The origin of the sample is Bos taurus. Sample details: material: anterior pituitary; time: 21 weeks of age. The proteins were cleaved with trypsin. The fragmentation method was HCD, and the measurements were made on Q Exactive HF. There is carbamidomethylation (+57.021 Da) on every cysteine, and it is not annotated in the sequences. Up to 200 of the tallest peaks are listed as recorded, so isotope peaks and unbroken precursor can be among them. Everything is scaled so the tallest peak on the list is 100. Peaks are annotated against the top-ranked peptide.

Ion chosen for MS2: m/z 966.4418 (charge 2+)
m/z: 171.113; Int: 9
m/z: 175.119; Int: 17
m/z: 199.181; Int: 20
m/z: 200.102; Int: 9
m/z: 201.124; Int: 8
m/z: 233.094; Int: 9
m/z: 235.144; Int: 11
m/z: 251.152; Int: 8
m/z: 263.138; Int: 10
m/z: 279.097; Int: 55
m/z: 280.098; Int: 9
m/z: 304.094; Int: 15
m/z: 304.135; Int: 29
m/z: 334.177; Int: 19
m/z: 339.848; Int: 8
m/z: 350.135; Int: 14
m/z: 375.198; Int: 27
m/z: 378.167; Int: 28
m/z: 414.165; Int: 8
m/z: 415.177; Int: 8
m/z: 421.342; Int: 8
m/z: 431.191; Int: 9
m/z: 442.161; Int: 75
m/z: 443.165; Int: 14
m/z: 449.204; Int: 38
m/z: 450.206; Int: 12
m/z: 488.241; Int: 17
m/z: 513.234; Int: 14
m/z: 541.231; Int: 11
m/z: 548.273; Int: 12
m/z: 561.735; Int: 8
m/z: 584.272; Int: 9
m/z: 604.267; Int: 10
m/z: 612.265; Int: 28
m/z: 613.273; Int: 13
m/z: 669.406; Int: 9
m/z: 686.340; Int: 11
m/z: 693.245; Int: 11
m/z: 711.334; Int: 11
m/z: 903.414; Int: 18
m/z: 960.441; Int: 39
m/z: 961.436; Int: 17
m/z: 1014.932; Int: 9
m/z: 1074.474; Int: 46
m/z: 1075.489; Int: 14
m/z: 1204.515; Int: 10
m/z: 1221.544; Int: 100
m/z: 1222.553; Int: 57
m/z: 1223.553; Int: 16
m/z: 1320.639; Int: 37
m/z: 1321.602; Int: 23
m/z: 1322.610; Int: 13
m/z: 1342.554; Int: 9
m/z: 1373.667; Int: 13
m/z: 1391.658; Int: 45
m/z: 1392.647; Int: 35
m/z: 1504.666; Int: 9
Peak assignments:
m/z 171.113: internal-VA
m/z 175.119: y1
m/z 235.144: internal-YV-CO
m/z 263.138: internal-YV
m/z 279.097: b2
m/z 280.098: b2 iso1
m/z 334.177: internal-YVA
m/z 375.198: y3
m/z 378.167: internal-DYV
m/z 414.165: a3
m/z 442.161: b3
m/z 443.165: b3 iso1
m/z 449.204: internal-DYVA
m/z 450.206: internal-DYVA iso1
m/z 513.234: a4
m/z 541.231: b4
m/z 584.272: a5
m/z 604.267: y5
m/z 612.265: b5
m/z 613.273: b5 iso1
m/z 711.334: b6
m/z 903.414: y8
m/z 960.441: y9
m/z 1074.474: y10
m/z 1204.515: y11-NH3
m/z 1221.544: y11
m/z 1222.553: y11 iso1
m/z 1223.553: y11 iso2
m/z 1391.658: y13
Likeliest peptide: YDYVAVFNGGEINDAER, probability 99%
PTMs: none
Chemical formula: C85H122N22O30
Monoisotopic mass: 1930.8697 Da
Intensity explained: 66%
Protein: Procollagen C-endopeptidase enhancer 2 (PCOLCE2, Q1RMV2)
Protein positions: 210-226
Protein's organism: Bos taurus
Observed mass: 1930.869 Da
Stretches of unproven order: Y1-D2, G10-I12, N13-D14, A15-E16